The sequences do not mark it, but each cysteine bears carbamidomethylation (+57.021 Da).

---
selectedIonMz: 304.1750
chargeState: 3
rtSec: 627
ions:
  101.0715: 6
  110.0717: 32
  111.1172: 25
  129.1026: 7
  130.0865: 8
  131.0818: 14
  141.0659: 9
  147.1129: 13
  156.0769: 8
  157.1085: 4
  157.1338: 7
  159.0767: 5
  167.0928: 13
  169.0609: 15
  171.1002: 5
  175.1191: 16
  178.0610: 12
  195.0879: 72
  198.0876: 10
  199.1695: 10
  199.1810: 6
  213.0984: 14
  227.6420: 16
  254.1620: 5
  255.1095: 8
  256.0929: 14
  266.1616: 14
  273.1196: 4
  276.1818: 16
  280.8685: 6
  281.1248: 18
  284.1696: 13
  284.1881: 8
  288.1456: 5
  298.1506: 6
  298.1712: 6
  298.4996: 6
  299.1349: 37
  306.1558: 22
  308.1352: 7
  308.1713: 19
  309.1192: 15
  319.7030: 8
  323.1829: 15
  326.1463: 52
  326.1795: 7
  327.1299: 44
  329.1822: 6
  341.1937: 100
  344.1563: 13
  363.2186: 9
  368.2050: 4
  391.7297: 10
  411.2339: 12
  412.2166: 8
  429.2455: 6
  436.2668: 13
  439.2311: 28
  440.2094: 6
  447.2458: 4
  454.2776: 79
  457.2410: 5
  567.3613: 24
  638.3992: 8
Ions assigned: {"y3": 341.1937, "y4": 454.2776, "int. GH": 195.0879, "b4-H2O": 326.1463, "b4-NH3": 327.1299, "H immonium": 110.0717, "b5-H2O": 439.2311, "y5": 567.3613, "int. IGH": 308.1713, "y4++": 227.6420, "b2-NH3": 169.0609, "y3-H2O": 323.1829, "b3-NH3": 256.0929, "int. SA-CO": 131.0818, "y2-H2O": 266.1616, "y2": 284.1696, "b4": 344.1563, "y4-H2O": 436.2668, "int. GH-CO": 167.0928, "y1": 147.1129, "y8++": 391.7297, "y7++": 363.2186, "int. SA-H2O": 141.0659, "y5++": 284.1881, "y6": 638.3992, "y6++": 319.7030, "b3-H2O": 255.1095, "y1-NH3": 130.0865, "y1-H2O": 129.1026, "a1": 101.0715, "parent-H2O+++": 298.1712, "int. GSAL": 329.1822, "parent-NH3+++": 298.4996, "b5-NH3": 440.2094, "a5": 429.2455, "b5": 457.2410, "int. SA": 159.0767, "y3++": 171.1002, "b3": 273.1196}
Plausible peptides:
1) QGSALIGHK (99%)
Modifications: none
Formula: C39H67N13O12
Intensity explained: 72%
Bond coverage: 8 of 8
Protein match: Zinc finger protein 311 (ZNF311, Q5JNZ3)
Position in protein: 594-602
Protein's organism: Homo sapiens
Observed mass: 909.503 Da
Stretches of unproven order: none

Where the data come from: Origin (species): Homo sapiens. Sample conditions: strain: U2OS; material: cells; method: Q Exactive HF; fraction: F3. Digestion protease: trypsin. Ion dissociation was performed by HCD.